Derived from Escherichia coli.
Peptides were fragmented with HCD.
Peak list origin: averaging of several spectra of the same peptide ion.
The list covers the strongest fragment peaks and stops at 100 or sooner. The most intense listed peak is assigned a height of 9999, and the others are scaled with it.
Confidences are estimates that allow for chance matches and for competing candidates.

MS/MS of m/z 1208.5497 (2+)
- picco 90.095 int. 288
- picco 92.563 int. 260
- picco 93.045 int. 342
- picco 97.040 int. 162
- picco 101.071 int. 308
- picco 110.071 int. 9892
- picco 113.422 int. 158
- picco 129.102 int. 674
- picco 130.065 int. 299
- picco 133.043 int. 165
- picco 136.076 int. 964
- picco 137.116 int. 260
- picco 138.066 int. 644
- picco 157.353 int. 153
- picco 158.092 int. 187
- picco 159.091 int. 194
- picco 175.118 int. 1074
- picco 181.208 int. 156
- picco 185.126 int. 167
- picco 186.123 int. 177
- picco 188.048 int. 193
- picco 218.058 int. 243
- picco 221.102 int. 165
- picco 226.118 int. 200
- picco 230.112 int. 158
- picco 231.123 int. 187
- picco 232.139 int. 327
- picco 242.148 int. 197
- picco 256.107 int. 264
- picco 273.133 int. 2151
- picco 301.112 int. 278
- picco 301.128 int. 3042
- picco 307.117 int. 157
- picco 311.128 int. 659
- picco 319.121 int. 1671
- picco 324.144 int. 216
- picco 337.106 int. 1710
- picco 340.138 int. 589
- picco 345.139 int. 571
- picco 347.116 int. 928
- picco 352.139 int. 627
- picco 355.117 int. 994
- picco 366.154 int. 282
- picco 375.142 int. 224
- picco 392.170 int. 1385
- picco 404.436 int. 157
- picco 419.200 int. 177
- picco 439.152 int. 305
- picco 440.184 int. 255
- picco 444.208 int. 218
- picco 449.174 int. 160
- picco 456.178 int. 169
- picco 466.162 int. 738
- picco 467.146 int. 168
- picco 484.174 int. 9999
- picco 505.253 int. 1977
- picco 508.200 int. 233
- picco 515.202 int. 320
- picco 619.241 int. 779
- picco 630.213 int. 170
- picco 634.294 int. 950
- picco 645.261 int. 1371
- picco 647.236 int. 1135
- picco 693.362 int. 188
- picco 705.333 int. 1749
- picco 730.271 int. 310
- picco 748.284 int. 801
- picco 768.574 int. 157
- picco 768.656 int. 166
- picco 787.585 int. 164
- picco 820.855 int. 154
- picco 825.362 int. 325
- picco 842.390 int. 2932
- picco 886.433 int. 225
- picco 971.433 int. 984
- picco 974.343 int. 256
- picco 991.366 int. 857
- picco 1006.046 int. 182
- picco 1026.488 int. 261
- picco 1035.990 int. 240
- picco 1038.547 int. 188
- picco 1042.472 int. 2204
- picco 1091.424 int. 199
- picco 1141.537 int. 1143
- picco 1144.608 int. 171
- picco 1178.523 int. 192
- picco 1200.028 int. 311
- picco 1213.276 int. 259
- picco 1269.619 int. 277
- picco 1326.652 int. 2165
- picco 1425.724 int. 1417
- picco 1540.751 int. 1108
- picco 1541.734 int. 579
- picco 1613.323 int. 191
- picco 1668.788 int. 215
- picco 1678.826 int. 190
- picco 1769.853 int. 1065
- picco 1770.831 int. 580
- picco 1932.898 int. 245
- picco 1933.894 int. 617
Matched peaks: 101.07 immonium Q | 110.07 immonium H | 133.04 a1+ | 136.08 immonium Y | 158.09 y1-NH3+ | 159.09 immonium W | 175.12 y1+ | 186.12 int GK | 218.06 int C[+57.0215]G | 230.11 int TQ | 232.14 y2+ | 273.13 int HY-CO | 301.13 int HY | 319.12 a2+ | 324.14 int WH | 345.14 int TQD | 347.12 b2+ | 375.14 y3-NH3+ | 392.17 y3+ | 444.21 int TQDV | 456.18 a3+ | 466.16 b3-H2O+ | 484.17 b3+ | 505.25 y4+ | 508.20 int YTQD | 619.24 a4+ | 634.29 y5+ | 647.24 b4+ | 705.33 y6+ | 730.27 b5-H2O+ | 748.28 b5+ | 825.36 y7-NH3+ | 842.39 y7+ | 971.43 y8+ | 974.34 b7-NH3+ | 991.37 b7+ | 1026.49 y18-H2O++ | 1042.47 y9+ | 1141.54 y10+ | 1200.03 precursor-NH3++ | 1326.65 y12+ | 1425.72 y13+ | 1540.75 y14+ | 1541.73 y14+ M+1 | 1769.85 y16+ | 1770.83 y16+ M+1
Leading candidate: C[+57.0215]WHYTQDVGKVAEHAEIC[+57.0215]GR
Chance of being right: 99%
Could also be: nothing close
Molecular formula: C103H154N32O32S2
Matched intensity: 77%
Backbone bonds with an ion: 17 of 19
Protein match: Isoleucine--tRNA ligase (ileS, P00956)
Location: 904-923
Species: Escherichia coli